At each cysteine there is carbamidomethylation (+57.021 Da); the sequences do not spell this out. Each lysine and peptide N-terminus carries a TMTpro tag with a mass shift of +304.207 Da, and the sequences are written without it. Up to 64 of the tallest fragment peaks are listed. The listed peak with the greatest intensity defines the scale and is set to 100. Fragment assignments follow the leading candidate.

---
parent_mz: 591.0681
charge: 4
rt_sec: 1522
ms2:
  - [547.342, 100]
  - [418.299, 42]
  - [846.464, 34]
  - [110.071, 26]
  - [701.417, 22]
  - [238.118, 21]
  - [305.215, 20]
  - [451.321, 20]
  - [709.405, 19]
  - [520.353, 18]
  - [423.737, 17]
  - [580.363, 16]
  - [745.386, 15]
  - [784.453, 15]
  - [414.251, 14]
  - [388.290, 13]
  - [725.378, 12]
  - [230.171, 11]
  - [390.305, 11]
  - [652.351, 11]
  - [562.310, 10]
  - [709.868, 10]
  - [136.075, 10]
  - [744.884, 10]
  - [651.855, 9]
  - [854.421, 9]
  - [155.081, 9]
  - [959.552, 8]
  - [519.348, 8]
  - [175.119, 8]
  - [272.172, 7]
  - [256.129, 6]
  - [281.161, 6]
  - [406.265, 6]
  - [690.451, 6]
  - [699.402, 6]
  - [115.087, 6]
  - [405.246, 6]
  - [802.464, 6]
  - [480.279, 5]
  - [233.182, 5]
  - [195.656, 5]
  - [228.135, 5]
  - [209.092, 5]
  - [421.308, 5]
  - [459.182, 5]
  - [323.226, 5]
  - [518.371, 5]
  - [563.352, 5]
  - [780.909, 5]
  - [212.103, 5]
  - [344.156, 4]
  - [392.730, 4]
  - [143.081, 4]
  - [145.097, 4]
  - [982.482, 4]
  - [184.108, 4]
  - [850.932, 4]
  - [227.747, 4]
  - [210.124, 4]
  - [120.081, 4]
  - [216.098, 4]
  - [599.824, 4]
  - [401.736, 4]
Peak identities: {"451.321": "y1 +K", "580.363": "y2 +E", "709.405": "y3 +E", "846.464": "y4 +H", "423.737": "y4^2", "959.552": "y5 +I", "480.279": "y5^2", "651.855": "y8^2 +SQQ", "744.884": "y10^2 +AD", "418.299": "b1 +I", "547.342": "b2 +E", "701.417": "b4 +PG", "802.464": "b5 +T", "599.824": "y7-NH3^2", "850.932": "y13-NH3^2", "784.453": "b5-H2O", "390.305": "a1", "519.348": "a2", "115.087": "AA-CO internal", "143.081": "AA internal", "155.081": "PG internal", "216.098": "SQ internal", "238.118": "PGT-H2O internal", "256.129": "PGT internal", "344.156": "SQQ internal", "459.182": "DSQQ internal", "110.071": "Imm-H", "305.215": "cleaved tag", "652.351": "y8^2+i", "745.386": "y10^2+i"}
Match: IEPGTAADSQQIHEEK
Reliability: 99%
Competing matches: none
Mass error: -1.5 ppm; Bond coverage: 11 of 15; Source protein: Fanconi anemia group D2 protein (FANCD2, Q9BXW9); Protein's organism: Homo sapiens; Residues the ladder does not order: P3-G4, A7-D8, S9-Q11

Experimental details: This sample is of Homo sapiens origin. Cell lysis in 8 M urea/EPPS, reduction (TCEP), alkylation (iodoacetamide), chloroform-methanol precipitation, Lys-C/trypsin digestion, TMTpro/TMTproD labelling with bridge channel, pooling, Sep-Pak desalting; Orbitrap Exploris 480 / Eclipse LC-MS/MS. Experimental condition: material: cells. Protein digestion was performed with trypsin. Ion dissociation was performed by HCD.